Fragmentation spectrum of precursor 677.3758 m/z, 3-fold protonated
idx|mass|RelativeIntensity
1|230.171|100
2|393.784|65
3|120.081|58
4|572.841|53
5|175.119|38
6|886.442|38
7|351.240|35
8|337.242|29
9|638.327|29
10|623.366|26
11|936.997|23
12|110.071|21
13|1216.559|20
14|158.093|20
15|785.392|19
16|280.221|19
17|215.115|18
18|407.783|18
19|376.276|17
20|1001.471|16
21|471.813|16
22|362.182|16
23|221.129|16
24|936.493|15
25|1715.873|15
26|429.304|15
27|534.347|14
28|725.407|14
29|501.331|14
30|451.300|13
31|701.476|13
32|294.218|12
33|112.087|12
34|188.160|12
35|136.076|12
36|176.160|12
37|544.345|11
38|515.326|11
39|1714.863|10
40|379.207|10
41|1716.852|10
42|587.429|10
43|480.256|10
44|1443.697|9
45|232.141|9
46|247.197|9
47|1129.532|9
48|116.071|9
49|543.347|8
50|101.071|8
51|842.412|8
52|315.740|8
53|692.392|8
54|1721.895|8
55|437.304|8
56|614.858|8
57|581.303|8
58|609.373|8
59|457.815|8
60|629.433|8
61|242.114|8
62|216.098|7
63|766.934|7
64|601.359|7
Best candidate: [+229.1629]-K[+229.1629]NISQDTFGTTFGR (almost certain, 99%)
Monoisotopic mass: 2029.0998 Da
Mass error: +2.8 ppm
Protein: Ribosome production factor 2 homolog (Rpf2, Q9JJ80)
Residues: 252-265
Species: Mus musculus
Order not fixed by the main ion series: none
Marked peaks: 101.071 (Q immonium) | 112.087 (R-17 immonium) | 120.081 (F immonium) | 158.093 (y1-17) | 175.119 (y1) | 215.115 (y2-17) | 216.098 (internal SQ) | 230.171 (whole tag) | 232.141 (y2) | 294.218 (b1^2+) | 351.240 (b2^2+) | 362.182 (y3-17) | 379.207 (y3) | 407.783 (b3^2+) | 451.300 (b4^2+) | 480.256 (y4) | 515.326 (b5^2+) | 572.841 (b6^2+) | 581.303 (y5) | 587.429 (b1) | 614.858 (b7-17^2+) | 623.366 (b7^2+) | 638.327 (y6) | 701.476 (b2) | 725.407 (b9^2+) | 766.934 (b10-18^2+) | 785.392 (y7) | 886.442 (y8) | 1001.471 (y9) | 1129.532 (y10) | 1216.559 (y11) | 1443.697 (y13)

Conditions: Species of origin: Mus musculus. Sample details: strain: C3H/10T1/2; material: cell lysate; extract: 4xS1m aptamer RNA pulldown, RNase A eluate. Proteolysis was carried out with trypsin. The instrument was LTQ Orbitrap Elite, and the fragmentation method was HCD.